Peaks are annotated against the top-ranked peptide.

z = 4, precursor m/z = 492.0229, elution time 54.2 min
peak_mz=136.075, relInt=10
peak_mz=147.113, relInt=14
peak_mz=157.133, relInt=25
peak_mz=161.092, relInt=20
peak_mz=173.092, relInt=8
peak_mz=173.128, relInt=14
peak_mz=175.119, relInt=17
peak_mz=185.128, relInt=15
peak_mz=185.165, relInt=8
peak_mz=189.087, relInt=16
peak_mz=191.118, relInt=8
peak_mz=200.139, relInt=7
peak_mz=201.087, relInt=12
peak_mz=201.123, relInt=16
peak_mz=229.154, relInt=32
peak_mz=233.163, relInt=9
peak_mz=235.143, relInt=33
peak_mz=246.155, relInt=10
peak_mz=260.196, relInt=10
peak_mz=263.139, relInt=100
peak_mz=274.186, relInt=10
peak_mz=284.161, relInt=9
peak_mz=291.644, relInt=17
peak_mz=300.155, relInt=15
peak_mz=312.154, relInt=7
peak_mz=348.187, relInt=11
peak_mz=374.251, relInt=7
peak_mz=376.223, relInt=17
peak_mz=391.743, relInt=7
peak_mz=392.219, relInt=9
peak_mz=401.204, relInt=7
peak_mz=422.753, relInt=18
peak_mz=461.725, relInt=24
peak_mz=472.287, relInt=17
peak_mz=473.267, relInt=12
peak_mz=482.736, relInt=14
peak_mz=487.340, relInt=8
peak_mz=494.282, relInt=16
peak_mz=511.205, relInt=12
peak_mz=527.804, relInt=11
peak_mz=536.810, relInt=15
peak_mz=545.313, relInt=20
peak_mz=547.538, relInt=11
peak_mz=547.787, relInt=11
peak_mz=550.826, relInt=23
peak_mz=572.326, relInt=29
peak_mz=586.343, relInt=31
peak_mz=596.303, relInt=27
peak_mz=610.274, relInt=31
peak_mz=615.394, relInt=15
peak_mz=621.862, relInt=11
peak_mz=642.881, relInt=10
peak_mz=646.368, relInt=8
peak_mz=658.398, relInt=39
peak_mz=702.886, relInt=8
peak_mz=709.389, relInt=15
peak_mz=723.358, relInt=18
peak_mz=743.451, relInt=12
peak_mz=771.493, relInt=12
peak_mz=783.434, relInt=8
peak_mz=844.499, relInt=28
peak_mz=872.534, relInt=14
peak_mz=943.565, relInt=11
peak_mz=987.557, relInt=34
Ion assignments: 175.119 y1 | 246.155 y2 | 374.251 y3 | 487.340 y4 | 615.394 y5 | 743.451 y6 | 844.499 y7 | 422.753 y7++ | 943.565 y8 | 472.287 y8++ | 536.810 y9++ | 572.326 y10++ | 621.862 y11++ | 511.205 b4 | 610.274 b5 | 723.358 b6 | 527.804 y9-H2O++ | 300.155 VAE internal | 401.204 AEVT internal
Proposed peptide: MQHNVLVAEVTQQLKAR (confidence 99%)
Modified residues: none
Elemental formula: C84H145N27O25S
Precursor mass error: -0.0 ppm
Intensity explained: 27%
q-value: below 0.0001
Residues whose order the peaks leave open: M1-N4

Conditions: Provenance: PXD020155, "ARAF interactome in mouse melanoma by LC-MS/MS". The sample is from Mus musculus. Experimental condition: strain: NRAS-mutated mouse melanoma cells; material: cultured melanoma cells; medium: HAM F-12 with 10% fetal bovine serum; extract: anti-ARAF immunoprecipitation, on-bead tryptic digest. The protein sample was treated with trypsin for digestion. MS/MS on Q Exactive HF-X, fragmentation by HCD.